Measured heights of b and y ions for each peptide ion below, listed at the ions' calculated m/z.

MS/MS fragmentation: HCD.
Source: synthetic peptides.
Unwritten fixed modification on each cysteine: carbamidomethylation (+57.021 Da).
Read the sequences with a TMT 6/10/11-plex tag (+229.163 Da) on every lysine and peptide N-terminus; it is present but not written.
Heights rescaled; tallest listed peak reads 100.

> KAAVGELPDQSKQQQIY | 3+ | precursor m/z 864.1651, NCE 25
182.081 3 y1
295.165 5 y2
365.255 4 b3++
414.789 8 b4++
423.224 3 y3
443.300 3 b5++
507.821 41 b6++
551.282 3 y4
564.363 100 b7++
612.889 4 b8++
626.348 1 y8++
670.403 29 b9++
679.341 3 y5
732.388 35 y10++
734.432 12 b10++
777.948 8 b11++
788.930 6 y11++
828.571 3 b4
885.592 1 b5
956.577 15 b12++
1014.635 12 b6
1020.606 17 b13++
1036.599 4 y6
1084.636 19 b14++
1123.631 8 y7
1127.719 26 b7
1148.665 12 b15++
1251.689 6 y8
1339.799 3 b9
1366.716 3 y9
1463.769 23 y10
1576.853 1 y11

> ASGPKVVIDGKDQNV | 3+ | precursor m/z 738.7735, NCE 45
118.086 2 y1
232.129 6 y2
301.207 87 b1
388.239 67 b2
445.261 59 b3
450.289 100 b5++
499.824 97 b6++
542.314 9 b4
549.358 60 b7++
605.900 13 b8++
658.375 9 y10++
663.413 65 b9++
691.924 5 b10++
832.473 6 y5
889.494 55 y6
899.571 18 b5
914.041 5 y13++
957.557 8 y14++
998.640 14 b6
1004.521 21 y7
1097.708 9 b7
1117.605 21 y8
1216.673 13 y9
1315.742 5 y10
1325.819 8 b9

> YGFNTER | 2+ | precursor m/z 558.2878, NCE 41
175.119 100 y1
304.162 10 y2
393.234 19 b1
405.209 6 y3
450.255 40 b2
519.252 6 y4
597.323 46 b3
666.321 6 y5
711.366 50 b4
723.342 25 y6
812.414 12 b5

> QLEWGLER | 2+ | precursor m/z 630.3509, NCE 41
175.119 100 y1
304.162 7 y2
358.229 68 b1
417.246 6 y3
471.313 35 b2
474.267 11 y4
600.355 81 b3
660.346 58 y5
786.435 19 b4
789.389 12 y6
843.456 76 b5
902.473 30 y7
956.540 17 b6